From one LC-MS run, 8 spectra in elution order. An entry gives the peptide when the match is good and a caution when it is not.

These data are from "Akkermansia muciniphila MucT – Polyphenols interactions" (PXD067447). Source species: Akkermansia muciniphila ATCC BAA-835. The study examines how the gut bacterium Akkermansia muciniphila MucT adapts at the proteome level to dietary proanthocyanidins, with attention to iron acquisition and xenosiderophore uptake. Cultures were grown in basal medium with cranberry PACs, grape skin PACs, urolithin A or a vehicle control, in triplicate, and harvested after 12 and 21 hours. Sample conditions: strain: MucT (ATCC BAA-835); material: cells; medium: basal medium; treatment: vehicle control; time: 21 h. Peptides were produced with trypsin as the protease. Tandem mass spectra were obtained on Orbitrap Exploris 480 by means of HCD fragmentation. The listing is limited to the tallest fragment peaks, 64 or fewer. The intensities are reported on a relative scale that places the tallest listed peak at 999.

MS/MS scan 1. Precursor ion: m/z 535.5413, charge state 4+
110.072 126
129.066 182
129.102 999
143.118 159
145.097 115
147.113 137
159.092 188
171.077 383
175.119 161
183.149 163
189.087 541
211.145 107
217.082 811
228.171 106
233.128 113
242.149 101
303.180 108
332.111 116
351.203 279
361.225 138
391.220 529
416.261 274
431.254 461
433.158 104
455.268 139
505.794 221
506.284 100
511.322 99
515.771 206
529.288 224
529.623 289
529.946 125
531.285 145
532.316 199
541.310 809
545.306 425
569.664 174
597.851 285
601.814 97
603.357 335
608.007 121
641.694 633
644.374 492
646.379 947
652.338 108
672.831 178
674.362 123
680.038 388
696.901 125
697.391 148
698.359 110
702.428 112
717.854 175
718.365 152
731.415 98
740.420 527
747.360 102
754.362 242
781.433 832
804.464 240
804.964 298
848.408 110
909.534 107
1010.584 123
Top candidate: TDTDVKSTPLATKHVELGAR
Certainty: 99%
Molecular formula: C91H155N27O32; Calculated monoisotopic mass: 2138.1331 Da; Intensity explained: 68%
Identified fragments: imm H at 110.072, int(GA) at 129.066, y1 at 175.119, int(PL-CO) at 183.149, a2 at 189.087, int(PL) at 211.145, b2 at 217.082, int(VK) at 228.171, int(LGA) at 242.149, y3 at 303.180, int(DTD) at 332.111, y7(2+) at 391.220, y4 at 416.261, y12(3+) at 431.254, b4 at 433.158, y8(2+) at 455.268, y9(2+) at 505.794, int(PLATK) at 511.322, precursor-NH3(4+) at 531.285, y10(2+) at 541.310, y5 at 545.306, y16(3+) at 569.664, y11(2+) at 597.851, y17(3+) at 608.007, y18(3+) at 641.694, y6 at 644.374, y12(2+) at 646.379, y19(3+) at 680.038, y13(2+) at 696.901, y14-H2O(2+) at 731.415, y14(2+) at 740.420, b7 at 747.360, y7 at 781.433, y15(2+) at 804.464, y15(2+) iso1 at 804.964, b8 at 848.408, y8 at 909.534, y9 at 1010.584

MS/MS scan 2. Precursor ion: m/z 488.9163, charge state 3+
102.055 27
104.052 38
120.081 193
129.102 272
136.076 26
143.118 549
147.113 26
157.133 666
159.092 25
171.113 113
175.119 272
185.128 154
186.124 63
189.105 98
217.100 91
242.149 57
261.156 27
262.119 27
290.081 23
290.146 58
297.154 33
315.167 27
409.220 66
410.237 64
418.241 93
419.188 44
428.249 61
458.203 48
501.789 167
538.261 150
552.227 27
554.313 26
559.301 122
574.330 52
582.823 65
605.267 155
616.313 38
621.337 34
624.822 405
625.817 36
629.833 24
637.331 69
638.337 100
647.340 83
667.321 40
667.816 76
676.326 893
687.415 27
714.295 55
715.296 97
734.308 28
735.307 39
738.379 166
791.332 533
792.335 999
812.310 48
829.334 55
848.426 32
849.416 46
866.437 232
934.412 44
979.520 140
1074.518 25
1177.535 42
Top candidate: ICMDVLRTDKDR
Certainty: 99%
Molecular formula: C59H105N19O20S2; Calculated monoisotopic mass: 1463.7225 Da; Intensity explained: 28%
Identified fragments: imm M at 104.052, y1 at 175.119, a2 at 189.105, b2 at 217.100, y2 at 290.146, y3 at 418.241, y8(2+) at 501.789, y9(2+) at 559.301, y10(2+) at 624.822, y11-H2O(2+) at 667.321, y11-NH3(2+) at 667.816, y11(2+) at 676.326
Apparently also in the isolation window: GIEGKIQTVEYAR (3+, m/z 488.60): b2 at 171.113, y3 at 409.220, y4 at 538.261, y5 at 637.331, y6 at 738.379, y7 at 866.437, y8 at 979.520

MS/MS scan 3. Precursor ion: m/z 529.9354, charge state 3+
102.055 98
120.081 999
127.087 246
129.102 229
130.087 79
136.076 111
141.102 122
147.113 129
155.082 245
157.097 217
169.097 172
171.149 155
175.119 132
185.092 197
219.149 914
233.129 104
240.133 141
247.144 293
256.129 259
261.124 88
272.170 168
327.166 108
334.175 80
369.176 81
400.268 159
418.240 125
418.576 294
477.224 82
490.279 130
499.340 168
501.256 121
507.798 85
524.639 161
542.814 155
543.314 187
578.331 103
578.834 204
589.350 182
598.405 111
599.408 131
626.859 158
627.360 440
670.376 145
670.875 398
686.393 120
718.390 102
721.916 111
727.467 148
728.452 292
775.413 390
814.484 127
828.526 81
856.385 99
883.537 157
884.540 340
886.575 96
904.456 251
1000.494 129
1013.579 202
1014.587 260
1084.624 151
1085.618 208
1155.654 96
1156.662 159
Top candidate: VVPYEPCYKNTFK
Certainty: 60%
Identified fragments: imm E at 102.055, imm F at 120.081, y1-H2O at 129.102, y1-NH3 at 130.087, imm Y at 136.076, y1 at 147.113, a2 at 171.149, y8 at 1000.494
Apparently also in the isolation window: FVSPAAEGVEVVKPR (3+, m/z 528.96): y1 at 175.119, b2 at 247.144, y2 at 272.170, b3 at 334.175, y3 at 400.268, y5 at 598.405, y8 at 883.537

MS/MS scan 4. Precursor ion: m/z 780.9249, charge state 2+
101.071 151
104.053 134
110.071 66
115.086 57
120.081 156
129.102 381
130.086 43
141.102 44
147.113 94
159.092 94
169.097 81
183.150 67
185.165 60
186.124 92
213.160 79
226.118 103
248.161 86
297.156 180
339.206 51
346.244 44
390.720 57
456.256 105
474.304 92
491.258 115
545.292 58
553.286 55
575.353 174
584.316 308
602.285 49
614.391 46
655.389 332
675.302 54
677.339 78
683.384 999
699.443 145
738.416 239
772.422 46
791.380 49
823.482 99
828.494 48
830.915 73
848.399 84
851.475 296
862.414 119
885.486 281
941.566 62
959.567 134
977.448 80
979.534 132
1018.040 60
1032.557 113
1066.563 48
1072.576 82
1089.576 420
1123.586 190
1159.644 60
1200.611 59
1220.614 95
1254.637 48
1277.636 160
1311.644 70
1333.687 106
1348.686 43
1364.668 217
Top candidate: VLMEEPFTPKELK
Certainty: 90%
Molecular formula: C72H117N15O21S; Calculated monoisotopic mass: 1559.8269 Da; Intensity explained: 16%
Identified fragments: imm M at 104.053, imm F at 120.081, y1-H2O at 129.102, y1-NH3 at 130.086, y1 at 147.113, a2 at 185.165, b2 at 213.160, b5 at 602.285, y5 at 614.391, y8 at 959.567, y10-NH3 at 1200.611, y11 at 1348.686
Apparently also in the isolation window: LRADQVPAQSGMGFFYTGAAKK (3+, m/z 781.74): y3 at 346.244, b4 at 456.256, y5 at 474.304, y6 at 575.353, b5 at 584.316, b6 at 683.384, y7 at 738.416, b8 at 851.475, y8 at 885.486, b9 at 979.534, y9 at 1032.557, b10 at 1066.563, y10 at 1089.576, b11 at 1123.586, y11 at 1220.614, y12 at 1277.636, b13 at 1311.644, y13 at 1364.668

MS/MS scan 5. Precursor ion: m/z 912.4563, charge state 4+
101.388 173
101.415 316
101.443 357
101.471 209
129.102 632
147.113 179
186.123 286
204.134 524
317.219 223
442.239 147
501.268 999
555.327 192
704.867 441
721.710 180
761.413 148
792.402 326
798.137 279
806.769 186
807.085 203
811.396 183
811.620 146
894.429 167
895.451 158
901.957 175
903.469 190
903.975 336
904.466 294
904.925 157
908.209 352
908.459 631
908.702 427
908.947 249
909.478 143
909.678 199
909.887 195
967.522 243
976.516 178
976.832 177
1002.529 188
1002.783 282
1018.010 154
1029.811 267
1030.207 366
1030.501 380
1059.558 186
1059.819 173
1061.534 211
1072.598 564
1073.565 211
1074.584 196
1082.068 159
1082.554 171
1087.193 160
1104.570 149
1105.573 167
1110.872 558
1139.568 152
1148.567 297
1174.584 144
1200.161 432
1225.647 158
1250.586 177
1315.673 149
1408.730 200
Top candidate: VVRNNRFDQPIEDSHTLGTVMRDAGYDTAAIGK
Certainty: 90%
Molecular formula: C155H248N48O52S; Calculated monoisotopic mass: 3645.7958 Da; Intensity explained: 36%
Identified fragments: y1-H2O at 129.102, y1 at 147.113, y2-H2O at 186.123, y2 at 204.134, y3 at 317.219, b8(2+) at 501.268, b13(2+) at 792.402, y9 at 895.451, precursor-NH3(4+) at 908.209, precursor-NH3(4+) iso1 at 908.459, precursor-NH3(4+) iso2 at 908.702, precursor-NH3(4+) iso3 at 908.947, b29(3+) at 1087.193, b30(3+) at 1110.872, b31(3+) at 1148.567

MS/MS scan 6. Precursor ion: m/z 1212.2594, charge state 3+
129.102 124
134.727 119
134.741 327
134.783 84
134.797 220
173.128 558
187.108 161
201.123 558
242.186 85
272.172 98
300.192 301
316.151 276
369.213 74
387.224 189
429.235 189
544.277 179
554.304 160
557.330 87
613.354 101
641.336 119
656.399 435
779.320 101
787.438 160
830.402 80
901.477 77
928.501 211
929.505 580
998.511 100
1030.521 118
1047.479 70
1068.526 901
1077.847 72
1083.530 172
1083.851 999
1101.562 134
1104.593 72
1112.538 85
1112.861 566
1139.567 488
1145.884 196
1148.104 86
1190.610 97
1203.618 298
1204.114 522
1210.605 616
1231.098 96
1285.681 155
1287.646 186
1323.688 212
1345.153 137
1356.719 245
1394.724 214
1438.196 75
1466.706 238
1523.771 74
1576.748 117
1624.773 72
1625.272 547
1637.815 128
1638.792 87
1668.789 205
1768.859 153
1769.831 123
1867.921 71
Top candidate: SIVSPGYGWDLGELNRMTPEEKKTWTDYYAK
Certainty: 60%
Identified fragments: y1-H2O at 129.102, a2 at 173.128, b2 at 201.123, b3 at 300.192, b4-H2O at 369.213, b4 at 387.224, y4 at 544.277, y8 at 1047.479, b25(2+) at 1438.196, y27(2+) at 1624.773
Apparently also in the isolation window: TDVLKVMNEAIAAPAQMSPNAPR (2+, m/z 1212.63): y2 at 272.172, b3 at 316.151, b4 at 429.235, y5 at 554.304, b5 at 557.330, y6 at 641.336, b6 at 656.399, b7 at 787.438, b8 at 901.477, b9 at 1030.521, y10 at 1068.526, b10 at 1101.562, y11 at 1139.567, y12 at 1210.605, b12 at 1285.681, y13 at 1323.688, b13 at 1356.719, y14 at 1394.724, y15 at 1523.771, y16 at 1637.815, y17 at 1768.859, y18 at 1867.921

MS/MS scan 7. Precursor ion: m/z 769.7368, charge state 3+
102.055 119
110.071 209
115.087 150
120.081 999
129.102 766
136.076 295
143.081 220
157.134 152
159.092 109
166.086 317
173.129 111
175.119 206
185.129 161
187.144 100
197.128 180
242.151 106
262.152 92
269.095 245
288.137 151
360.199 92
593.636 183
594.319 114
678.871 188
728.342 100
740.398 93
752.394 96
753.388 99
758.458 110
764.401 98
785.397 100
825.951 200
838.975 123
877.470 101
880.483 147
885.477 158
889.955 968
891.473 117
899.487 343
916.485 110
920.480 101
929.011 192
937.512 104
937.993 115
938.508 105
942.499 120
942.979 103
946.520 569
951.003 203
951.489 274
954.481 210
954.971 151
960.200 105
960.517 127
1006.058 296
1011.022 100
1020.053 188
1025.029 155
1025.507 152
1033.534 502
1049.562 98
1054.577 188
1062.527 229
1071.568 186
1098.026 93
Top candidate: AAVPEAVRERLKNIETNFCF
Certainty: 90%
Molecular formula: C102H163N29O30S; Calculated monoisotopic mass: 2306.1841 Da; Intensity explained: 30%
Identified fragments: imm E at 102.055, a2 at 115.087, imm F at 120.081, b2 at 143.081, y1 at 166.086, b3 at 242.151, y2 at 269.095, b15(2+) at 838.975, y15(2+) at 920.480, b17-H2O(2+) at 937.512, b17(2+) at 946.520, b18(2+) at 1020.053, y17(2+) at 1033.534, b19(2+) at 1071.568

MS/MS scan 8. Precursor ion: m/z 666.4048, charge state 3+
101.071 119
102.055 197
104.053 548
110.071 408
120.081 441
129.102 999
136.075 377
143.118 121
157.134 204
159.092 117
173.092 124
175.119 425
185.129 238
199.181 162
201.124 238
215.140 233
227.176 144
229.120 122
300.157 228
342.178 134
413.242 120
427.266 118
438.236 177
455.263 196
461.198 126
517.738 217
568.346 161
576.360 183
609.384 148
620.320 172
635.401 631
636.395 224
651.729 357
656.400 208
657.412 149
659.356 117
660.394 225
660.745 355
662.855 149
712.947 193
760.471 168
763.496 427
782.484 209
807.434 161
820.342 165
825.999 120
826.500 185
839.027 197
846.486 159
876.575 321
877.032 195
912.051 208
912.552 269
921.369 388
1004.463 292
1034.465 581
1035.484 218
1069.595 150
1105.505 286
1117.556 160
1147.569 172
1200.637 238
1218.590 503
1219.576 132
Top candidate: ATMIRLPVLRLLAAMTAR
Certainty: 45%
Other possibilities: ATMLRLPVLRLLAAMTAR, probability 45%
Identified fragments for the leading candidate: imm M at 104.053, b2 at 173.092, y1 at 175.119, b10(2+) at 576.360, y6 at 620.320, y12(2+) at 656.400, precursor-H2O(3+) at 660.394, y13(2+) at 712.947, b14(2+) at 760.471, y14-NH3(2+) at 782.484, b15(2+) at 825.999, b15(2+) iso1 at 826.500, y15-NH3(2+) at 839.027, y8 at 846.486, b17(2+) at 912.051, b17(2+) iso1 at 912.552